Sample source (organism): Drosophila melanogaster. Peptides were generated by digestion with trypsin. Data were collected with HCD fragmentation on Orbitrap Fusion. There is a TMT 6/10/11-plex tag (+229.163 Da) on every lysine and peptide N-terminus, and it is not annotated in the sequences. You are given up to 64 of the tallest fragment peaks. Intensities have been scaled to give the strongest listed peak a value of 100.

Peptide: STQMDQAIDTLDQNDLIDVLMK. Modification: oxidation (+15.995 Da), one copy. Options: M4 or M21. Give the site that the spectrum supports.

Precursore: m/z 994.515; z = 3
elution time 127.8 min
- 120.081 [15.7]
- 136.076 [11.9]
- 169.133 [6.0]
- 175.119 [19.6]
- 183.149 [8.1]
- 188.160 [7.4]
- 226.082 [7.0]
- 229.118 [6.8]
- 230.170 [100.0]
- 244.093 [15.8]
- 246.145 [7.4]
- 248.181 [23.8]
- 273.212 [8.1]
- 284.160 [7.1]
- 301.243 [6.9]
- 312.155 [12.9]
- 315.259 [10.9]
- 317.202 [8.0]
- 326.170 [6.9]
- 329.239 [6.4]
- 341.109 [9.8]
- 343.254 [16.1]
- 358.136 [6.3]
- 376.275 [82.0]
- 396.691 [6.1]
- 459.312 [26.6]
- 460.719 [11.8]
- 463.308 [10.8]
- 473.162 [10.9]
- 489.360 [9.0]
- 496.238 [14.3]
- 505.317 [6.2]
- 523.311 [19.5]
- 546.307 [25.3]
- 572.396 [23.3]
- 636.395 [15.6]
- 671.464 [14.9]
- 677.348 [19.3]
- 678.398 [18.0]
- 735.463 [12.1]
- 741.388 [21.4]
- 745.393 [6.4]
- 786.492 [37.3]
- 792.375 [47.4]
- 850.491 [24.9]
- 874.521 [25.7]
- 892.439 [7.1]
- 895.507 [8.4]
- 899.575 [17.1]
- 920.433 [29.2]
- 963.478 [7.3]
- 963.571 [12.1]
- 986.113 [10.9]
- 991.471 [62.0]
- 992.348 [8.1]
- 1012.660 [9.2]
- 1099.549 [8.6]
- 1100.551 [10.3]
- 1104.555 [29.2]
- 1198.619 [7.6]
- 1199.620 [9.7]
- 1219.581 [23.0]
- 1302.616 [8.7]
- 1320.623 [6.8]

b5 at 792.375, b6 at 920.433 and b7 at 991.471: consistent with M21, not with M4. The location is M21: STQMDQAIDTLDQNDLIDVLM[Oxidation]K.

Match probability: 99%
Peaks accounted for: 230.170: whole tag, 317.202: b1, 358.136: internal DQN, 376.275: y1, 459.312: y2-CH4SO, 473.162: internal DQND, 523.311: y2, 546.307: b3, 572.396: y3-CH4SO, 636.395: y3, 671.464: y4-CH4SO, 677.348: b4, 735.463: y4, 786.492: y5-CH4SO, 792.375: b5, 850.491: y5, 892.439: a6, 899.575: y6-CH4SO, 920.433: b6, 963.478: a7, 963.571: y6, 991.471: b7, 1012.660: y7-CH4SO, 1104.555: b8, 1219.581: b9, 1302.616: b10-H2O, 1320.623: b10